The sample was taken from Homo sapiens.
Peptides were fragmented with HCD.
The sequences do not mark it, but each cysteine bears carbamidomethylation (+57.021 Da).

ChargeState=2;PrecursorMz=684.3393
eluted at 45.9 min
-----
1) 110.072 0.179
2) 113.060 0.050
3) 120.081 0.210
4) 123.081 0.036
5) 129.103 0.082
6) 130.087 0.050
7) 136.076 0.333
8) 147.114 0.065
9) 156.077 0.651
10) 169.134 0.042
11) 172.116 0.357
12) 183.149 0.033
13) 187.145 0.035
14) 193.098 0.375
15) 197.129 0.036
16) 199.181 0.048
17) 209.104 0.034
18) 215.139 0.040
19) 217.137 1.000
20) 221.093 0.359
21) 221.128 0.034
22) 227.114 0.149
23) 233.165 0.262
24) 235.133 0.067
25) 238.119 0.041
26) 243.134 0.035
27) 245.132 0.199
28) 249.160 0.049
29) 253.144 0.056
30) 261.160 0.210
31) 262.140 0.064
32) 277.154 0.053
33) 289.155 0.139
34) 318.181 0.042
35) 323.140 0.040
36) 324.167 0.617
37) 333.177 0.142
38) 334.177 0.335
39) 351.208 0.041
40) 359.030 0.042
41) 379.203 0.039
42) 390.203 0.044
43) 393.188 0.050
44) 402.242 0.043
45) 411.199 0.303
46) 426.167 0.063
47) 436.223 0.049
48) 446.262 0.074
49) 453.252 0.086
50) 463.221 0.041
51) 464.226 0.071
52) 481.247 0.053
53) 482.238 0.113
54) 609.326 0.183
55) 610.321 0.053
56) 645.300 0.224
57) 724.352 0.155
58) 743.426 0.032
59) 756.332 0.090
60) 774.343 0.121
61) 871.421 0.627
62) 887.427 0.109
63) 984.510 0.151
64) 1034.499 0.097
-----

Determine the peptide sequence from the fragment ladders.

Given a precursor m/z of 684.3393 and a charge of 2+, the neutral mass equals 1366.664 Da.

Reading the y ions from the C-terminus, with water plus a proton (19.018) as the start:
y1 156.077: +137.059 = H
y2 227.114: +71.037 = A
y3 324.167: +97.053 = P
y4 411.199: +87.032 = S
y5 482.238: +71.039 = A
y6 645.300: +163.062 = Y
y7 774.343: +129.043 = E
y8 887.427: +113.084 = L/I
y9 1034.499: +147.072 = F
Delta mass, final y ion to intact peptide (MH+): 333.17 = a gap of unknown composition

The b ladder begins at 1.007 (a proton) and is read from the N-terminus:
b2 221.093: +220.086 = possibly G + Y (order not shown)
b3 334.177: +113.084 = L/I
b4 481.247: +147.070 = F

Sequence with mass gaps: <220.086>LFLEYASPAH. Mass does not tell L from I, so L stands for either.

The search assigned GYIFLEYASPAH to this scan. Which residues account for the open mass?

Gap 220.086 -> GY (220.085)
The peptide's calculated mass is 1366.656 Da.

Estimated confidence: 0.99
Marked peaks: 156.077 is y1; 227.114 is y2; 324.167 is y3; 411.199 is y4; 482.238 is y5; 645.300 is y6; 774.343 is y7; 887.427 is y8; 1034.499 is y9; 221.093 is b2; 334.177 is b3; 481.247 is b4; 209.104 is y2-18; 393.188 is y4-18; 464.226 is y5-18; 756.332 is y7-18; 193.098 is a2; 453.252 is a4; 215.139 is internal LE-28; 233.165 is internal IF-28; 243.134 is internal LE; 249.160 is internal YI-28; 261.160 is internal IF; 277.154 is internal YI; 390.203 is internal FLE; 110.072 is Imm-H; 120.081 is Imm-F; 136.076 is Imm-Y